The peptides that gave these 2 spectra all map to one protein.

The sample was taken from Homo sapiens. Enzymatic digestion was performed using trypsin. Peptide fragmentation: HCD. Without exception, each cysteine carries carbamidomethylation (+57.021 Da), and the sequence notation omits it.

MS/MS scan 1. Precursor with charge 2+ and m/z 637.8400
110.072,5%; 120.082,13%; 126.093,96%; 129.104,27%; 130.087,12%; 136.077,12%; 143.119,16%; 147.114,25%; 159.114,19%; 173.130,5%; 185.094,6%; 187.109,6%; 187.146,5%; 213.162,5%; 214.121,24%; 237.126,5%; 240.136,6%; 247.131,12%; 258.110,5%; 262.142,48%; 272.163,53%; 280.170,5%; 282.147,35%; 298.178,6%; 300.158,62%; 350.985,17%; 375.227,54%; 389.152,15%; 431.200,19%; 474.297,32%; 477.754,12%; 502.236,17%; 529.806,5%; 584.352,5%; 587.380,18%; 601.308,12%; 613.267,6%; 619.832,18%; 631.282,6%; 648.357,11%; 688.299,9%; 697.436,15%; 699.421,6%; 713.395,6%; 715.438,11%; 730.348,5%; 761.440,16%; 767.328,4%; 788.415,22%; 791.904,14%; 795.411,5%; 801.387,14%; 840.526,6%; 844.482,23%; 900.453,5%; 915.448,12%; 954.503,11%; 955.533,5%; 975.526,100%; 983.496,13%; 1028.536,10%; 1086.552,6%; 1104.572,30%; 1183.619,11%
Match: [+42.0106]-KEMEQLVLDK (confidence 0.99)
Assigned peaks:
  147.114 y1
  262.142 y2
  375.227 y3
  474.297 y4
  587.380 y5
  715.438 y6
  844.482 y7
  975.526 y8
  1104.572 y9
  300.158 b2
  431.200 b3
  688.299 b5
  801.387 b6
  900.453 b7
  129.104 y1-H2O
  130.087 y1-NH3
  697.436 y6-H2O
  1086.552 y9-H2O
  282.147 b2-H2O
  143.119 a1
  272.163 a2
  213.162 LV internal
  258.110 EQ internal
  389.152 MEQ internal
  502.236 MEQL internal

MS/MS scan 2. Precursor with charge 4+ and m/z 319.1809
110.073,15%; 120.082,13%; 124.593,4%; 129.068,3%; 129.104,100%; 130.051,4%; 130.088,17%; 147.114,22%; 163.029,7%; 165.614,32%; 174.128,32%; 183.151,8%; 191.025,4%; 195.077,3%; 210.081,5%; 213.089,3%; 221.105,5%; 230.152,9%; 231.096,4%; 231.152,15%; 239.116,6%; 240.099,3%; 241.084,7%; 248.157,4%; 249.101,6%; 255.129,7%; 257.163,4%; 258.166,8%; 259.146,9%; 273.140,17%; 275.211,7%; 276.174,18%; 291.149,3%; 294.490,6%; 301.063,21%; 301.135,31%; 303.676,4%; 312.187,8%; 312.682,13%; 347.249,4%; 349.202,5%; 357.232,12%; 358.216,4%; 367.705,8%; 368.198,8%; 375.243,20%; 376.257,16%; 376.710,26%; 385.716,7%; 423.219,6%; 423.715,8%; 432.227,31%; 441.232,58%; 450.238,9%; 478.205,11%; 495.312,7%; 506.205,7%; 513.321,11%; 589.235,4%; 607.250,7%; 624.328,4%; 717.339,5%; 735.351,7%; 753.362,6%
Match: KFVEEQHTKK (confidence 0.99)
Assigned peaks:
  147.114 y1
  275.211 y2
  376.257 y3
  513.321 y4
  257.163 y4^2+
  385.716 y6^2+
  450.238 y7^2+
  276.174 b2
  375.243 b3
  129.104 y1-H2O
  130.088 y1-NH3
  495.312 y4-H2O
  248.157 y4-H2O^2+
  312.187 y5-H2O^2+
  312.682 y5-NH3^2+
  376.710 y6-H2O^2+
  441.232 y7-H2O^2+
  258.166 b2-H2O
  259.146 b2-NH3
  357.232 b3-H2O
  358.216 b3-NH3
  347.249 a3
  110.073 immonium H
  120.082 immonium F

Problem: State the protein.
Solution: Synapse-associated protein 1 (SYAP1, Q96A49).

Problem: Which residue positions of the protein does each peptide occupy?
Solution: KFVEEQHTKK (110-119), KEMEQLVLDK (292-301).

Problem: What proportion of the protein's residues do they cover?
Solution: 6% coverage, from 20 of 352 residues.